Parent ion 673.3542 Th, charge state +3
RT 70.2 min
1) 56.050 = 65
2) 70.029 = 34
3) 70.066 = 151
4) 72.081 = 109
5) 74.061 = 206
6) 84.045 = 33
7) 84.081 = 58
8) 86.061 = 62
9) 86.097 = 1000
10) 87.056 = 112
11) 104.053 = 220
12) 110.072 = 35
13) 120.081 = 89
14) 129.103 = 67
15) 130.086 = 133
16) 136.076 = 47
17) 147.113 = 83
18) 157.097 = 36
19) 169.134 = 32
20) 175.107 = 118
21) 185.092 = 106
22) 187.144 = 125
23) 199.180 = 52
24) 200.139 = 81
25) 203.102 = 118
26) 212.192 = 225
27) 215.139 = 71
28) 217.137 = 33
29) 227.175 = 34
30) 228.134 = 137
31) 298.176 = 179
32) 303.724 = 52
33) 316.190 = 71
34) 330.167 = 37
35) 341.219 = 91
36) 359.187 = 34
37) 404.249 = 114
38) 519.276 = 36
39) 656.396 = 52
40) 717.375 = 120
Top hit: TTLLNIMATLDNPTN(+0.98)GSIK
Assignment confidence: 0.90
Mods: deamidation on N15; Formula: C86H148N22O31S; Calculated mass: 2017.0402 Da; Mass error: +0.3 ppm; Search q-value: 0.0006; Order not fixed by the main ion series: L3-I6, M7-N12, P13-T14, G16-I18
Annotation:
70.066	imm(P)
74.061	y1^2
84.081	imm(K-17)
86.097	imm(L/I)
87.056	imm(N)
104.053	imm(M)
129.103	y1-18
130.086	y1-17
147.113	y1
175.107	a2
185.092	b2-18
187.144	internal-TL-28
199.180	internal-LL-28
200.139	internal-LN-28
203.102	b2
215.139	internal-TL
227.175	internal-LL
228.134	internal-LN
298.176	b3-18
330.167	internal-TLD
341.219	internal-LLN
404.249	y4
519.276	y5
656.396	b6
717.375	y7

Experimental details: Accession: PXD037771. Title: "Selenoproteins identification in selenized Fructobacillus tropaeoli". The sample is from Fructobacillus tropaeoli. Digestion protease: trypsin. Instrument: Q Exactive HF (fragmentation by HCD).